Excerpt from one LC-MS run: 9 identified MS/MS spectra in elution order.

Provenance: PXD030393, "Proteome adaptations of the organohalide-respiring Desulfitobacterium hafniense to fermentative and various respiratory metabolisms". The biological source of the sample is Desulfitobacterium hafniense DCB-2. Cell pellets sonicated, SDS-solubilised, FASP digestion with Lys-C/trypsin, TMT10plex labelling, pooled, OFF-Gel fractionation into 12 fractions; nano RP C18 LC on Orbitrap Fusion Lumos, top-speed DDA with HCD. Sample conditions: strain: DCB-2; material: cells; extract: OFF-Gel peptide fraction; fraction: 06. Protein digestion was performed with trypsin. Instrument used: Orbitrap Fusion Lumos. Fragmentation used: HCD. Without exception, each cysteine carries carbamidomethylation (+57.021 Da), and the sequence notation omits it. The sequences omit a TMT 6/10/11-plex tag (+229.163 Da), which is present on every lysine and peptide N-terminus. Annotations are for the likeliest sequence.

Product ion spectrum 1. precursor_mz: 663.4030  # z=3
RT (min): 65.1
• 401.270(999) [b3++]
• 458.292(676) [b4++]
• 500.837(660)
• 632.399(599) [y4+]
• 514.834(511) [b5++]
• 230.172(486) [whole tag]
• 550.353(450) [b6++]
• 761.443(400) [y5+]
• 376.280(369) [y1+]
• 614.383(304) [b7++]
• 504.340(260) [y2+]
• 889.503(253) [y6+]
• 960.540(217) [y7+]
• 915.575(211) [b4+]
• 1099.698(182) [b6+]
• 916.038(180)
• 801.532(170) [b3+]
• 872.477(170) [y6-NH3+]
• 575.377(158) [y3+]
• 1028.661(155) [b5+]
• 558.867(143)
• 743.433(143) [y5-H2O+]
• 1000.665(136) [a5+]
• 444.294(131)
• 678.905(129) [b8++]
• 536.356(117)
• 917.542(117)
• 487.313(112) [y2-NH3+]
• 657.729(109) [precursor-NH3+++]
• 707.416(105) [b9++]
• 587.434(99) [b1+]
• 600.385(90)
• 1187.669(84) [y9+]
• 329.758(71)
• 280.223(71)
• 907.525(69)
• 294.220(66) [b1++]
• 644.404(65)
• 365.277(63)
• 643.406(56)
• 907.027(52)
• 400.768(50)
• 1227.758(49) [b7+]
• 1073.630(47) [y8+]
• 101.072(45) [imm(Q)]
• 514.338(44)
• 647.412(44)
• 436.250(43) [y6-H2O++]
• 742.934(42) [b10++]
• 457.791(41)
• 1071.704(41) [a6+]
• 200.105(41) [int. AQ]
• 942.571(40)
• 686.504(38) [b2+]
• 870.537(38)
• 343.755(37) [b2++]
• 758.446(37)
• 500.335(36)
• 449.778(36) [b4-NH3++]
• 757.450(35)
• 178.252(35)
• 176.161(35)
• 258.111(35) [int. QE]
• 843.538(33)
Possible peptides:
1. KVDNLAQEGAQK [99%]
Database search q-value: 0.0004
Neutral mass: 1987.187 Da

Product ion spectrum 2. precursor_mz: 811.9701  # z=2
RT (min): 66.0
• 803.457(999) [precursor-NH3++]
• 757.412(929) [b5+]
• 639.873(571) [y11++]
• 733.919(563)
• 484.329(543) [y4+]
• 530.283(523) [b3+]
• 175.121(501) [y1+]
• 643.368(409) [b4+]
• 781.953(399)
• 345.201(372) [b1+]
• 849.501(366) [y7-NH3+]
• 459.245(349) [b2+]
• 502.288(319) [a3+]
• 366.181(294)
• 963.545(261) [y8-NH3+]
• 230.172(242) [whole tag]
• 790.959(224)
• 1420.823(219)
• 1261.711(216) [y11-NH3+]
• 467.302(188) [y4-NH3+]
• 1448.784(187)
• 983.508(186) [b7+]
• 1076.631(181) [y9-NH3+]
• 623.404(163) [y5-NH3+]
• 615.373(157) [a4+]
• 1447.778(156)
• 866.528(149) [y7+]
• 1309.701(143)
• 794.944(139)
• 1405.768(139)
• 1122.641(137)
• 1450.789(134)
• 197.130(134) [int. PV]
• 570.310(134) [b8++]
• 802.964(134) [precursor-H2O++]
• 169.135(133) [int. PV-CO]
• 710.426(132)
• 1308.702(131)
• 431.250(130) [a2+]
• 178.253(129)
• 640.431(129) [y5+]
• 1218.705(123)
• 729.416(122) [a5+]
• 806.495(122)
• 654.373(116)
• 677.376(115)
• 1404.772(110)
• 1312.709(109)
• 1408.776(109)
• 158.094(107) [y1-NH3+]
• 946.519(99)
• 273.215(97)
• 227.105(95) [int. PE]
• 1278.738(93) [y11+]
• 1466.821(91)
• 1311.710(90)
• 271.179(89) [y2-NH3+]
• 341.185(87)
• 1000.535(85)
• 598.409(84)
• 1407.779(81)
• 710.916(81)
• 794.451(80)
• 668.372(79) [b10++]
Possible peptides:
1. DNALNPERPVLR [99%]
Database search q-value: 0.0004
Neutral mass: 1621.926 Da

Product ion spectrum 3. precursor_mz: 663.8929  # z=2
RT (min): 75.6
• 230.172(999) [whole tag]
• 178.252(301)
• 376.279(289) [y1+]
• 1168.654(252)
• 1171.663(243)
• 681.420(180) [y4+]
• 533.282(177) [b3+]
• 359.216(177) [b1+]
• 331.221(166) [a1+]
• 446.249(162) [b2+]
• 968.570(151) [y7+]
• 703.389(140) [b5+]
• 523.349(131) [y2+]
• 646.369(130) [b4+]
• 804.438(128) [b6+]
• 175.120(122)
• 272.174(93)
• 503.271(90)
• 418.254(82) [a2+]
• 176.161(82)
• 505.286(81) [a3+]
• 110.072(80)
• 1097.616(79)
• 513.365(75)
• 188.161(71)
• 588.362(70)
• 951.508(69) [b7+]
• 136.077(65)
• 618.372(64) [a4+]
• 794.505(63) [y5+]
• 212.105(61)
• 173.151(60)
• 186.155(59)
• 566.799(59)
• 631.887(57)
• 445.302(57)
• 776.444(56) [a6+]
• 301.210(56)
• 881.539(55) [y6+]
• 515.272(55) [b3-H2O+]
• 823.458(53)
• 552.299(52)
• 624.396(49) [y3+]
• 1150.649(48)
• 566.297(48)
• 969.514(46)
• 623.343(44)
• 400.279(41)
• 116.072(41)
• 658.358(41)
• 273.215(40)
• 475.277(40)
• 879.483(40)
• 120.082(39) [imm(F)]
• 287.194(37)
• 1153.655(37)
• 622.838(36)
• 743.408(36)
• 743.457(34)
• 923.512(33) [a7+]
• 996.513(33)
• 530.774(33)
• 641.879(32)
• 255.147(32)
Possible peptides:
1. ESSLGTFK [99%]
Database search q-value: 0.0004
Neutral mass: 1325.771 Da

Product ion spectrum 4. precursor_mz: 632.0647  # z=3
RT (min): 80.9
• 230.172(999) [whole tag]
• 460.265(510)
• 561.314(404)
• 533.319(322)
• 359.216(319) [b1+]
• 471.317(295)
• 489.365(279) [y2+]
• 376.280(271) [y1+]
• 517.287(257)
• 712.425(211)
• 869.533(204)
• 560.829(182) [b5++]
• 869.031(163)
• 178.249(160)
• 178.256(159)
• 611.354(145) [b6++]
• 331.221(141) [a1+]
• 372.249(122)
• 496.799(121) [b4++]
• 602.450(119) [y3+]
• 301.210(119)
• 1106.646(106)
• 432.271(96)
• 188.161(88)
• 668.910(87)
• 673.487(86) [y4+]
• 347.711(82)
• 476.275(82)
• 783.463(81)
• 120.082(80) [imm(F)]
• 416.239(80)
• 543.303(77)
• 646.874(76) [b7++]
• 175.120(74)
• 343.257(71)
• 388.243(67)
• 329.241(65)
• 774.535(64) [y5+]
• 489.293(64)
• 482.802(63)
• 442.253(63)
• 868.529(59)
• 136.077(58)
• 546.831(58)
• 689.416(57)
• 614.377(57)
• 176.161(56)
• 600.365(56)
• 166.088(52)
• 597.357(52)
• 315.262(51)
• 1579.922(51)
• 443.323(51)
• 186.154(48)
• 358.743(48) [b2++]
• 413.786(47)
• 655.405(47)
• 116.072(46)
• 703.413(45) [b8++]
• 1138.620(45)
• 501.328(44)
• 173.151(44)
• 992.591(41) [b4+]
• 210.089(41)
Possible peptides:
1. EKFEQTAILK [99%]
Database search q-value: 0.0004
Neutral mass: 1893.172 Da

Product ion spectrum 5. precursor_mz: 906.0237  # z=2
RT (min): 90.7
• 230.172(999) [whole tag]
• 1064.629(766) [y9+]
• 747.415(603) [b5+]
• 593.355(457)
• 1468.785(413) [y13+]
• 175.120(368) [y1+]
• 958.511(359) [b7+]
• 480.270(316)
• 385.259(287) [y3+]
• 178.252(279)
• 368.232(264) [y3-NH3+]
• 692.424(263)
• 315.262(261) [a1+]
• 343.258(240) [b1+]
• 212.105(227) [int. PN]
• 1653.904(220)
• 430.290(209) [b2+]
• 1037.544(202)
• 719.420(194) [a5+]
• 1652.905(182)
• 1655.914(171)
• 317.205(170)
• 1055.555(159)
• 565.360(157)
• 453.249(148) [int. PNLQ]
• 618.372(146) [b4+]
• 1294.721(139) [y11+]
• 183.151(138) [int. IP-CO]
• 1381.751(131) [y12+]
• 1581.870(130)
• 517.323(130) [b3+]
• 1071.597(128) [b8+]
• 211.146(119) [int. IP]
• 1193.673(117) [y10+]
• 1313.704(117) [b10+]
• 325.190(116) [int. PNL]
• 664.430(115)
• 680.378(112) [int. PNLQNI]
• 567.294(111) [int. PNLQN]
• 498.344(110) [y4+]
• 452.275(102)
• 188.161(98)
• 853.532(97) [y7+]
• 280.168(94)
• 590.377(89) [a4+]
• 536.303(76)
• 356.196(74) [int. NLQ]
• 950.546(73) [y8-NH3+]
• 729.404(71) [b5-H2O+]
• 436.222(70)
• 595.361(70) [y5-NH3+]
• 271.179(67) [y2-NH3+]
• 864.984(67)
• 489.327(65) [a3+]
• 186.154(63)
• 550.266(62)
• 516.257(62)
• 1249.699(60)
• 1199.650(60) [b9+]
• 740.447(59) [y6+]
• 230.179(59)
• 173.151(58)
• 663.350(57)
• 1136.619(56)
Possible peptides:
1. LSSTEPNLQNIPIR [99%]
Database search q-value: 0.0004
Neutral mass: 1810.033 Da

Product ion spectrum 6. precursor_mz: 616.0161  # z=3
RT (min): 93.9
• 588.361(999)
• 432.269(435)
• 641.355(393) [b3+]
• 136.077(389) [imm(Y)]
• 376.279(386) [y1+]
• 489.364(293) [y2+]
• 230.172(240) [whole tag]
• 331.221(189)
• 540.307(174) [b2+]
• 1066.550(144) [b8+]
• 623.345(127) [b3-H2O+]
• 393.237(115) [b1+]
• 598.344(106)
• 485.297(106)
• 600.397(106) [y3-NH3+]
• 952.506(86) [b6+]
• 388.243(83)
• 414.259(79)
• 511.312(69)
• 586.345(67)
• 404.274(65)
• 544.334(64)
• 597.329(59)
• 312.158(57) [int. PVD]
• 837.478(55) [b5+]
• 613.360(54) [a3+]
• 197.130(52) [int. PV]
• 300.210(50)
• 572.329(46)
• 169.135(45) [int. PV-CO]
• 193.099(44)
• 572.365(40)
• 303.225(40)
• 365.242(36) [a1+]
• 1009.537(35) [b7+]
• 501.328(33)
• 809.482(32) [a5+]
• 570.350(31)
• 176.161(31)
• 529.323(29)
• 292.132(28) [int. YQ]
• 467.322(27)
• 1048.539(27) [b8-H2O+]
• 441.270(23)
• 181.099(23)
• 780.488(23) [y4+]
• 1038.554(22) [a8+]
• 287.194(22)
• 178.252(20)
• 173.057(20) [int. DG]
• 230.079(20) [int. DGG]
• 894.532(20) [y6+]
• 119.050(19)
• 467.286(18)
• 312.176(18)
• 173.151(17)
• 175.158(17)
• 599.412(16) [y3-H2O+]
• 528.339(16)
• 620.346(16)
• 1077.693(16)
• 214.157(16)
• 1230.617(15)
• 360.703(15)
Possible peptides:
1. YFTPVDGGYQIK [99%]
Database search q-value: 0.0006
Neutral mass: 1845.026 Da

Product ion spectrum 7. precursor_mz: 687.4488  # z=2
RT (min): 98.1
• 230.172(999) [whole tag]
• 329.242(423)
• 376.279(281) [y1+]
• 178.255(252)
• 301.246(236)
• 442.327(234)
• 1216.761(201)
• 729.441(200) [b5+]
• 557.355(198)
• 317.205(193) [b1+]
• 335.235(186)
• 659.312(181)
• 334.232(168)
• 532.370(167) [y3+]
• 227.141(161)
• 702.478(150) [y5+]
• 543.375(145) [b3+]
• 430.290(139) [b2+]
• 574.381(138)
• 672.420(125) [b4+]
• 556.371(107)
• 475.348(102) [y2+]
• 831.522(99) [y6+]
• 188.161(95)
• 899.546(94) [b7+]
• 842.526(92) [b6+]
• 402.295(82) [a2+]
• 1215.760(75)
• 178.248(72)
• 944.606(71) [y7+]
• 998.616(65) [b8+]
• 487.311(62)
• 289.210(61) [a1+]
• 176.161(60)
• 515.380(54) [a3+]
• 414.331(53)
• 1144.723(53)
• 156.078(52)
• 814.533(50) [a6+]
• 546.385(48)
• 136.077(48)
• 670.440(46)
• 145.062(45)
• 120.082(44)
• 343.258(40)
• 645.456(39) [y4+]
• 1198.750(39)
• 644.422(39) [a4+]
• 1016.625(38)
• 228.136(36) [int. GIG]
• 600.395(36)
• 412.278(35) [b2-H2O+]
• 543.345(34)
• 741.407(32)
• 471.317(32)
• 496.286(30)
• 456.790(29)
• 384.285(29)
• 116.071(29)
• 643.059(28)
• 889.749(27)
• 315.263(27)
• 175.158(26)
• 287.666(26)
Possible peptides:
1. SLLEGIGVK [99%]
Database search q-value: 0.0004
Neutral mass: 1372.883 Da

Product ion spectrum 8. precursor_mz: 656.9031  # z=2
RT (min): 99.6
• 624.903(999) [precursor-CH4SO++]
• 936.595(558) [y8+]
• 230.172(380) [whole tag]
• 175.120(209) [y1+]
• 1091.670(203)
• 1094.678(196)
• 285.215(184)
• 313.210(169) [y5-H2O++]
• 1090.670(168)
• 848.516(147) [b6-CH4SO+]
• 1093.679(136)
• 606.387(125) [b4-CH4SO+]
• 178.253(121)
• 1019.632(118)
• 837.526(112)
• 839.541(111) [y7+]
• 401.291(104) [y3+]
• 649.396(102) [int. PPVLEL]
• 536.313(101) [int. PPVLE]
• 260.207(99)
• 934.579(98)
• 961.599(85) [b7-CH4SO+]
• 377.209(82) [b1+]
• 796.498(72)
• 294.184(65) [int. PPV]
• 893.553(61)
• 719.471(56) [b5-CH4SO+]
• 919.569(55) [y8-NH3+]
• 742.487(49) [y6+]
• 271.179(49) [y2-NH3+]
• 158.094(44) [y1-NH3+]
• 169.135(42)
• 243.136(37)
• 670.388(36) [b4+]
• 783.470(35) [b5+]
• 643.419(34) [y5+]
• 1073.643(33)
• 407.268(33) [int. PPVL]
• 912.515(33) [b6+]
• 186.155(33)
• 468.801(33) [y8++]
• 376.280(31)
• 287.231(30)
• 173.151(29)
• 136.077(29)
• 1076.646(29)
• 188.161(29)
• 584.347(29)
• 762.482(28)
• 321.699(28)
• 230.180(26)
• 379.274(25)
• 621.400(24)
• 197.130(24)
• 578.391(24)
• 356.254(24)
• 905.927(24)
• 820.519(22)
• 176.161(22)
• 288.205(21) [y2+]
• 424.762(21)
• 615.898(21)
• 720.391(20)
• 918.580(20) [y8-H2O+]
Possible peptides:
1. M[Oxidation]PPVLELIR [99%]
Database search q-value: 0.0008
Neutral mass: 1311.792 Da

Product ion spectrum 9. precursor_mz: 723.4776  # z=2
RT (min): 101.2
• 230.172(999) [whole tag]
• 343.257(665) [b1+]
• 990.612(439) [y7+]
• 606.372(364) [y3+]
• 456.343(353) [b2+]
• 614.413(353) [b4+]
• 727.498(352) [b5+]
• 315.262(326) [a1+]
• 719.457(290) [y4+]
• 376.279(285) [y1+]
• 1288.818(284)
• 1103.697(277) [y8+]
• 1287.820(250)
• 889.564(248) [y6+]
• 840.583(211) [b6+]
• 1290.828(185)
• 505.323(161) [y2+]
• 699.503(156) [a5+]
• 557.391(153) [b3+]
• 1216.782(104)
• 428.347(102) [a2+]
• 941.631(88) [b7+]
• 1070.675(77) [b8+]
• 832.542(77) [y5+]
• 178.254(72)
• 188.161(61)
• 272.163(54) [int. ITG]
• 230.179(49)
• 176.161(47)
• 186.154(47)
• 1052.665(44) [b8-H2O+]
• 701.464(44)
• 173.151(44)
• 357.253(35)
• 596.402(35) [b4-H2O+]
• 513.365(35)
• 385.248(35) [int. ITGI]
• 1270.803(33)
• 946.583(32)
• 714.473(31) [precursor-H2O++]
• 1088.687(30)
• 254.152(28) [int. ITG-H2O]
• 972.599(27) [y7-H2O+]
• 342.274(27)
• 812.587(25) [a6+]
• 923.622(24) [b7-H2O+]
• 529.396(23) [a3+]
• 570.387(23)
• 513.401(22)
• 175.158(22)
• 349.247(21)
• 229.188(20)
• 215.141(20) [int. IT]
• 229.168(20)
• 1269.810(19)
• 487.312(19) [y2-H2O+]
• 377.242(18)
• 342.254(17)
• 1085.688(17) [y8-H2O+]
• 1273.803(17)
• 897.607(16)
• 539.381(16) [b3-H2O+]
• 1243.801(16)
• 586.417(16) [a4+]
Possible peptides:
1. LITGIITEK [99%]
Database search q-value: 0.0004
Neutral mass: 1444.941 Da